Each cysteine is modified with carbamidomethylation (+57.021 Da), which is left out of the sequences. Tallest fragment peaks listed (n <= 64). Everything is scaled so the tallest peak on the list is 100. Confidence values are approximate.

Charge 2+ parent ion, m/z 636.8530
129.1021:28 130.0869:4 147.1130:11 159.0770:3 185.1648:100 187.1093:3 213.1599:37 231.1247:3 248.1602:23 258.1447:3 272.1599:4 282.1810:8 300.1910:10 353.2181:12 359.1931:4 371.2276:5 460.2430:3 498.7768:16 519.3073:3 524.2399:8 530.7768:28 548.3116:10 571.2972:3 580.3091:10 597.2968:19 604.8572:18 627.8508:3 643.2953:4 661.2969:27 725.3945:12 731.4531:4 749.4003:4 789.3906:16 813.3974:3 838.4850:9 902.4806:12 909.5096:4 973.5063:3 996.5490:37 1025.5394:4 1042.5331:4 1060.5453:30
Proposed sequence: LVSAIKHM(ox)ETK, 0.99
Modifications: oxidation on M8
Calculated mass: 1271.6908 Da
Bonds covered: 9 of 10
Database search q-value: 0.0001
Order not fixed by the main ion series: M8-E9
Interpreted peaks:
129.1021 28 y1-H2O
130.0869 4 y1-NH3
147.1130 11 y1
159.0770 3 internal SA
185.1648 100 a2
187.1093 3 internal VS
213.1599 37 b2
231.1247 3 unknown
248.1602 23 y2
258.1447 3 internal VSA
272.1599 4 internal SAI
282.1810 8 b3-H2O
300.1910 10 b3
353.2181 12 b4-H2O
359.1931 4 y3-H2O
371.2276 5 b4
460.2430 3 y4-CH4SO
498.7768 16 y9-CH4SO²⁺
519.3073 3 unknown
524.2399 8 y4
530.7768 28 y9²⁺
548.3116 10 y10-CH4SO²⁺
571.2972 3 unknown
580.3091 10 y10²⁺
597.2968 19 y5-CH4SO
604.8572 18 parent-CH4SO²⁺
627.8508 3 parent-H2O²⁺
643.2953 4 unknown
661.2969 27 y5
725.3945 12 y6-CH4SO
731.4531 4 b7-H2O
749.4003 4 unknown
789.3906 16 y6
813.3974 3 unknown
838.4850 9 unknown
902.4806 12 y7
909.5096 4 y8-CH4SO
973.5063 3 y8
996.5490 37 y9-CH4SO
1025.5394 4 b9
1042.5331 4 y9-H2O
1060.5453 30 y9

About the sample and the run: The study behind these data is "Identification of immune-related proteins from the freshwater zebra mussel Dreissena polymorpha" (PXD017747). This sample is of Dreissena polymorpha origin. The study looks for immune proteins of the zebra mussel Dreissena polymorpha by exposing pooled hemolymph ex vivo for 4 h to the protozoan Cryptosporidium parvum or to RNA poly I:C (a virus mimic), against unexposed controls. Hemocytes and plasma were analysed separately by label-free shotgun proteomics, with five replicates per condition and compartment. The protease used was trypsin. MS instrument: Q Exactive HF.